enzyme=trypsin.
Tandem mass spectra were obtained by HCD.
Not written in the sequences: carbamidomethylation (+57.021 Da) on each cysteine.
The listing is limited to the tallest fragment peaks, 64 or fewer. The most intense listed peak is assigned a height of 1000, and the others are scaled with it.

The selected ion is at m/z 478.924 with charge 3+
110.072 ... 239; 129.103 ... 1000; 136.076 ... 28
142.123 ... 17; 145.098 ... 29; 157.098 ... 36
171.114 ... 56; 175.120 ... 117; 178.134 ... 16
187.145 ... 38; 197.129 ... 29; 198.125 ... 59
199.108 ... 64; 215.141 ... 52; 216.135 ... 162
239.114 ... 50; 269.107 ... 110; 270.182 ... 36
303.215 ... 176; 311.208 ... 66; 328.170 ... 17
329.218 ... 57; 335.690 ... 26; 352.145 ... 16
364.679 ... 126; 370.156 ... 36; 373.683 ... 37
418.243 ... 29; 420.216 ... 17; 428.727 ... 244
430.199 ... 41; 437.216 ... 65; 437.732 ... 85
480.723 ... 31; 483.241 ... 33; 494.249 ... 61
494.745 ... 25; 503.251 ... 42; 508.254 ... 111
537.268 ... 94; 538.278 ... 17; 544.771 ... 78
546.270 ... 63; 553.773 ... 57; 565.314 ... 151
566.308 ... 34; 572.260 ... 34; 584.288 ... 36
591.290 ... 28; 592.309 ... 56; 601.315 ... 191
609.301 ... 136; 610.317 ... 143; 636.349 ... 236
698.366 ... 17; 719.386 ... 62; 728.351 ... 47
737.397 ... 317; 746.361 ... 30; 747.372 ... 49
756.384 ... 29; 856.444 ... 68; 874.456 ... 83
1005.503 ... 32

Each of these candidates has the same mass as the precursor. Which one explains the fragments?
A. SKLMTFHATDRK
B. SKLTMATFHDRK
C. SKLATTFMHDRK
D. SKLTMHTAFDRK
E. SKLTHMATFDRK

Selected: D, SKLTMHTAFDRK. For the b and y ions, the match counts are 8 for A, 10 for B, 6 for C, 14 for D and 11 for E.

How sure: 0.99
Identified fragments:
110.072  imm(H)
129.103  y1-H2O+
187.145  int(LT-CO)
197.129  int(LT-H2O)
198.125  b2-H2O+
199.108  b2-NH3+
215.141  int(LT)
216.135  b2+
239.114  int(HT)
269.107  int(MH)
303.215  y2+
311.208  b3-H2O+
329.218  b3+
352.145  int(TMH-H2O)
370.156  int(TMH)
418.243  y3+
428.727  y7-H2O++
437.732  y7++
483.241  int(LTMH)
494.249  y8-H2O++
494.745  y8-NH3++
503.251  y8++
544.771  y9-H2O++
553.773  y9++
565.314  y4+
601.315  y10-H2O++
610.317  y10++
636.349  y5+
698.366  b6+
719.386  y6-H2O+
737.397  y6+
856.444  y7-H2O+
874.456  y7+
1005.503  y8+